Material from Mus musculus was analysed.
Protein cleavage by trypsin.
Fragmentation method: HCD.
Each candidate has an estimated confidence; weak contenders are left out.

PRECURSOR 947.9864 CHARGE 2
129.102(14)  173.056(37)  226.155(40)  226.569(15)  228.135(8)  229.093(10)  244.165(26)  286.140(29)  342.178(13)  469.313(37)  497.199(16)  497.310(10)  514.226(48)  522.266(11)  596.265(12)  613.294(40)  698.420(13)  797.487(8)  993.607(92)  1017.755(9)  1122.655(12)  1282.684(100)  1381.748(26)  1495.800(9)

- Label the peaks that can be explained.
  y2: 244.165
y4: 469.313
y6: 698.420
y7: 797.487
y9: 993.607
y9++: 497.310
y10: 1122.655
y11: 1282.684
y12: 1381.748
y13: 1495.800
b1: 173.056
b2: 286.140
b4: 514.226
b5: 613.294
y1-H2O: 129.102
y2-H2O: 226.155
b4-NH3: 497.199
b5-NH3: 596.265
internal-LN: 228.135
internal-NN: 229.093
internal-LNN: 342.178

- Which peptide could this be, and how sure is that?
  [+43.0058]-ELNNVC[+57.0215]EPVVTQPKPK 90%